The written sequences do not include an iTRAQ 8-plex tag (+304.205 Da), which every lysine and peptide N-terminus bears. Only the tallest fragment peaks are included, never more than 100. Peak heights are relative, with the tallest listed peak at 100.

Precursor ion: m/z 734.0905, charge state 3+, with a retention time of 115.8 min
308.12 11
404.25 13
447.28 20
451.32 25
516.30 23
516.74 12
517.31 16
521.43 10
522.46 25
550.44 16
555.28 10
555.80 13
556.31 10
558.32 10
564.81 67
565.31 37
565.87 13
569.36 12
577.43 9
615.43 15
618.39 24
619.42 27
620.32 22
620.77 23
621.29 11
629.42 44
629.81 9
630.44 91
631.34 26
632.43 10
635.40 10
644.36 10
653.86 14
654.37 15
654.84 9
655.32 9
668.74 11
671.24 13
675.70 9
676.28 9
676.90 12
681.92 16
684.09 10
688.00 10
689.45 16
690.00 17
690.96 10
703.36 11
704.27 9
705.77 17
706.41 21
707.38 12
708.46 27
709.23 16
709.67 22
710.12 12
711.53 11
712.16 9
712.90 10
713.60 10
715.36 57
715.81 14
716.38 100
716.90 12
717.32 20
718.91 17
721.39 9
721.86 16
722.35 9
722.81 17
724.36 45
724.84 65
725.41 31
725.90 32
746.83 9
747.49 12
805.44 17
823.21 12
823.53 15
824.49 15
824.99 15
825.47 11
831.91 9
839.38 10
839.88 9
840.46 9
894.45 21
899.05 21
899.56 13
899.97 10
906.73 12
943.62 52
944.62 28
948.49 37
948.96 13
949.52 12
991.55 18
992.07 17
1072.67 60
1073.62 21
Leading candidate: VLLVVDEPHADWAK [very strong, 99%]
Calculated mass: 2199.2513 Da
Bonds covered: 9 of 13
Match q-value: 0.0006
Protein: Synapsin-2 (SYN2, Q92777)
Location: 115-128
Taxon: Homo sapiens
Residues whose order the peaks leave open: V4-D6, P8-H9
Peaks accounted for: 404.25 [b1]; 451.32 [y1]; 522.46 [y2]; 564.81 [y7(2+)]; 629.42 [y8(2+)]; 630.44 [b3]; 631.34 [b3 isotope]; 653.86 [b9(2+)]; 689.45 [b10(2+)]; 708.46 [y3]; 711.53 [b4-H2O]; 805.44 [y4-H2O]; 823.53 [y4]; 894.45 [y5]; 899.05 [y13(2+)]; 943.62 [b6]; 944.62 [b6 isotope]; 1072.67 [b7]; 1073.62 [b7 isotope]

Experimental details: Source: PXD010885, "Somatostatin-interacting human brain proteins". Sample organism: Homo sapiens. Conditions of this sample: material: brain frontal lobe extract; clinical group: non-dementia postmortem; extract: streptavidin affinity capture eluate with biotinylated somatostatin peptide baits; mixed baits: SST28, SST14, SST14Δ7–10 control. Digestion was done with trypsin. Acquisition: CID on Orbitrap Fusion ETD. Expect fragment mass errors of up to 0.5 m/z.